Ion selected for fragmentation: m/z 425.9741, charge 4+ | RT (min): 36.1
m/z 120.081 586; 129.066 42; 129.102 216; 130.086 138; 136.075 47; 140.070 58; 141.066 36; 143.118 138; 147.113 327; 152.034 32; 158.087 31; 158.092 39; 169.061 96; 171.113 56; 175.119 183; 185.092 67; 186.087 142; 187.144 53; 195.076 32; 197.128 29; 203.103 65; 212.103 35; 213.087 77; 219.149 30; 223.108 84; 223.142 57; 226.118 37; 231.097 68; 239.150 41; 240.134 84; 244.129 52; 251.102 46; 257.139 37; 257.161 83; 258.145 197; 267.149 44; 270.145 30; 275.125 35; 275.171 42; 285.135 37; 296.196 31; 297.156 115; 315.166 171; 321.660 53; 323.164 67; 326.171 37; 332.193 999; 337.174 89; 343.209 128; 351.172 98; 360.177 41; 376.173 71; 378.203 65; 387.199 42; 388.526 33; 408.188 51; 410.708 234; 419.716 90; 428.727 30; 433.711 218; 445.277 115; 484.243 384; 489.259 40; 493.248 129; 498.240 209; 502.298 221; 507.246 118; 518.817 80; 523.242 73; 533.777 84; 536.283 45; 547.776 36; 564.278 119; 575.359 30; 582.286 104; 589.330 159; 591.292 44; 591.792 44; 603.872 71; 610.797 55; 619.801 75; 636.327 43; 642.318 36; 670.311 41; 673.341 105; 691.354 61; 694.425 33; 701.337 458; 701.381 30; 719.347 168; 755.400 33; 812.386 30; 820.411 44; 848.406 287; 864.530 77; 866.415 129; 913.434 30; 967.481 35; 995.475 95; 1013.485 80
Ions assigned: 332.193 is y3, 120.081 is immonium F, 701.337 is b6-H2O, 147.113 is y1, 848.406 is b7-H2O, 502.298 is y5, 433.711 is b7++, 129.102 is y1-H2O, 498.240 is b8-H2O++, 258.145 is y2-NH3, 315.166 is y3-NH3, 719.347 is b6, 589.330 is y6, 186.087 is internal-GQ, 143.118 is internal-GI-CO, 130.086 is y1-NH3, 866.415 is b7, 564.278 is b5-H2O, 507.246 is b8++, 445.277 is y4, 582.286 is b5, 351.172 is b6-H2O++, 995.475 is b8-H2O, 257.161 is y2-H2O, 1013.485 is b8, 213.087 is b2-H2O, 619.801 is b11-H2O++, 523.242 is internal-THHF, 376.173 is internal-THH, 231.097 is b2, 203.103 is a2, 691.354 is a6, 223.142 is y4++, 171.113 is internal-GI, 244.129 is internal-VSG, 591.792 is b10-H2O++ iso1, 591.292 is b10-H2O++, 275.171 is y2, 360.177 is b6++, 489.259 is internal-ITHH, 158.092 is internal-GQ-CO, 285.135 is internal-HF, 257.139 is internal-HF-CO, 326.171 is b3-H2O, 226.118 is internal-VSG-H2O, 547.776 is b9-H2O++, 275.125 is internal-HH, 158.087 is y3-NH3++
Best candidate: ETITHHFFVSGIGQK
Match probability: 0.99
PTMs: none
Elemental formula: C78H117N21O22
Theoretical neutral mass: 1699.8682 Da
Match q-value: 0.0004
Observed mass: 1699.867 Da
Residues the ladder does not order: E1-T2, I3-H5

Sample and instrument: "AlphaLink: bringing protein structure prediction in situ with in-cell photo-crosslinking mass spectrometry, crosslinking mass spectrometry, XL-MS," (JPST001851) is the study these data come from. Source organism: Escherichia coli. Conditions of this sample: run type: fraction series; strain: K12; material: cells; treatment: photo-leucine labelling and in-cell UV crosslinking; dose: 0.75 mM photo-leucine; time: 22 h growth; medium: M9 minimal medium with 0.2% glucose; extract: membrane fraction, crosslinked peptides enriched by SCX and SEC; fraction: SCX20_SEC10. The proteins underwent trypsin digestion. Source instrument: Orbitrap Fusion Lumos.